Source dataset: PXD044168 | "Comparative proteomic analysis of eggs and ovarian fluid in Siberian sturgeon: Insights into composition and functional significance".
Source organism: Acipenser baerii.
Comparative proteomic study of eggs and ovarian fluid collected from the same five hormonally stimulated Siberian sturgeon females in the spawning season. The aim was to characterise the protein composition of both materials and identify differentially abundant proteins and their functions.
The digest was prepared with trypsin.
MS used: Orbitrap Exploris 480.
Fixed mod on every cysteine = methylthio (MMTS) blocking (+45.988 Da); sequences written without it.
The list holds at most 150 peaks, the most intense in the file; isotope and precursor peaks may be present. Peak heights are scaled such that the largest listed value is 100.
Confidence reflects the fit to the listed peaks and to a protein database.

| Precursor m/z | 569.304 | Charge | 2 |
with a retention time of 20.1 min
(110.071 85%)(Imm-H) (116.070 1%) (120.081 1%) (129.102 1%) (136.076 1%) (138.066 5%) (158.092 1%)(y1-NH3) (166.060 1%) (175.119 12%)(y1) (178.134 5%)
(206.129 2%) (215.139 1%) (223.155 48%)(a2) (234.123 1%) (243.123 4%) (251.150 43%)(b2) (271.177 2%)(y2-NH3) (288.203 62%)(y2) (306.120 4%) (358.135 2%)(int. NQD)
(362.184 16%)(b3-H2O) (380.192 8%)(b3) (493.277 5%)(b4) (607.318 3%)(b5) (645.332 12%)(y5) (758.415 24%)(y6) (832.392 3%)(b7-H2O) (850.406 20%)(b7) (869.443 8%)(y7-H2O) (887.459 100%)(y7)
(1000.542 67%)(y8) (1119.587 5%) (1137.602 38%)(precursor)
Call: HLEINQDIR, probability 99%
Intensity explained: 95% | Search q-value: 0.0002 | Precursor neutral mass: 1136.593 Da | Order not fixed by the main ion series: Q6-D7